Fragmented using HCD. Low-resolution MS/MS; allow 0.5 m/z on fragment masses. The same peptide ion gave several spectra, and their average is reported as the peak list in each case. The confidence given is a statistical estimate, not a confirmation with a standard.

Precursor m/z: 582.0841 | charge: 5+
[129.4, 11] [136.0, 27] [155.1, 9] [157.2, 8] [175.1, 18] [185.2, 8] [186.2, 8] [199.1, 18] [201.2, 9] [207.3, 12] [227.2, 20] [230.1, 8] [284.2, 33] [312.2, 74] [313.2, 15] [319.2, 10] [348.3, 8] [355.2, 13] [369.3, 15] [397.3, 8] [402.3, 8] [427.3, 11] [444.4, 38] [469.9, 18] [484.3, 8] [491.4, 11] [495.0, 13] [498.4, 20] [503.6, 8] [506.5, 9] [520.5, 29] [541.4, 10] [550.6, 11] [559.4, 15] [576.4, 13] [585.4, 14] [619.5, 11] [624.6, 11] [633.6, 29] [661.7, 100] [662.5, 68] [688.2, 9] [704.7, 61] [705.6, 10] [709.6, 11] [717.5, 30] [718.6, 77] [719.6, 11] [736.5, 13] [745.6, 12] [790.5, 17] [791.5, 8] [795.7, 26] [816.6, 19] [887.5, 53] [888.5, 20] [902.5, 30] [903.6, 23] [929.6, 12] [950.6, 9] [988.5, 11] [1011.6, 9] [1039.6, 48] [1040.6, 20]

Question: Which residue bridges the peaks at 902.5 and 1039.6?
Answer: Spacing 137.1 -> histidine (H), residue mass 137.1.

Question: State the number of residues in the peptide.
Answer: 26 residues.

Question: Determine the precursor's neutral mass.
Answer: By the relation M = (m/z − 1.00728) × 5, M is 2905.384 Da.

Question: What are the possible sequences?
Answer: RTLSTLTEHPEGLPGAEETPEYADHR (near certain, 99%)

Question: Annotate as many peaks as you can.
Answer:
136.0,immonium Y
157.2,y1-H2O
175.1,y1
312.2,y2
427.3,y3
444.4,y7++
495.0,y8++
498.4,y4
520.5,b9++
541.4,b5-H2O
559.4,b5
633.6,b11++
661.7,b12++
709.6,b13-H2O++
718.6,b13++
736.5,y13++
790.5,y6
791.5,y6 13C
795.7,b15++
887.5,y7
888.5,y7 13C
902.5,b8
988.5,y8
1011.6,a9
1039.6,b9
1040.6,b9 13C

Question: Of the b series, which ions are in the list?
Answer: b5, b8, b9, b11, b12, b13 and b15.

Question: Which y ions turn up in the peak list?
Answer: y1, y2, y3, y4, y6, y7, y8 and y13.

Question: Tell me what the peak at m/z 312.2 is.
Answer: The annotation at m/z 312.2 is y2, which stands for the last 2 residues (HR), charge 1+.